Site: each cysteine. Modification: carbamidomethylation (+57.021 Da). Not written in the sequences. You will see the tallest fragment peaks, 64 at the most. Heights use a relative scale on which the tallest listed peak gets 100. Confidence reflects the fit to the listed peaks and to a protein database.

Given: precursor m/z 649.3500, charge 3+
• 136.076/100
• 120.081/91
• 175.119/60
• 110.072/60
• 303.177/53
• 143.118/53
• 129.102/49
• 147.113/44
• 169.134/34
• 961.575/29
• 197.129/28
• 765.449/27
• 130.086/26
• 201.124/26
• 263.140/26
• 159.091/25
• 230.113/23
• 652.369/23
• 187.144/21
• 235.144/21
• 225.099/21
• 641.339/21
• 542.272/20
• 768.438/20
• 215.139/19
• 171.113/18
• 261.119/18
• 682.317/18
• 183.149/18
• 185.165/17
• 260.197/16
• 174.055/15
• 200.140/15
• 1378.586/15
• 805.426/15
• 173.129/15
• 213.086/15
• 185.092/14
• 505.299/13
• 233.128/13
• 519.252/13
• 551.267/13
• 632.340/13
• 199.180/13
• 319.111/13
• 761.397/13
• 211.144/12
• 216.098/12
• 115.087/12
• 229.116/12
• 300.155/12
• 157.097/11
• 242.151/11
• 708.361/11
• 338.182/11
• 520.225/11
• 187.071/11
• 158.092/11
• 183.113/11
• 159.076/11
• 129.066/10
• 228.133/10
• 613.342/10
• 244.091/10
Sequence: SHIGFVSQEPVLFSGTIK
How sure: 99%
Formula: C90H140N22O26
Precursor mass error: -1.4 ppm
Matched intensity: 34%
Neutral mass: 1945.028 Da
Residues the ladder does not order: S1-H2, G4-F5, S7-E9, P10-V11, S14-T16
Labelled peaks: 120.08 imm(F), 110.07 imm(H), 129.10 y1-H2O, 147.11 y1, 961.58 y9, 765.45 y7, 130.09 y1-NH3, 201.12 y4-NH3^2+, 652.37 y6, 225.10 b2, 641.34 b6, 542.27 b5, 260.20 y2, 505.30 y5, 338.18 b3, 613.34 a6

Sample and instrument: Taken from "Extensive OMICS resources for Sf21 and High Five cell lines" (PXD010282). Organisms in this study: Spodoptera frugiperda and Trichoplusia ni. The sample: strain: Sf21; material: cells; extract: tryptic peptides, high pH reversed-phase prefractionated; method: MaxQuant Andromeda peak list, HCD FTMS. Cleaved with trypsin. Peaks come from MaxQuant's processed lists, in which most multiply charged fragments are given as 1+.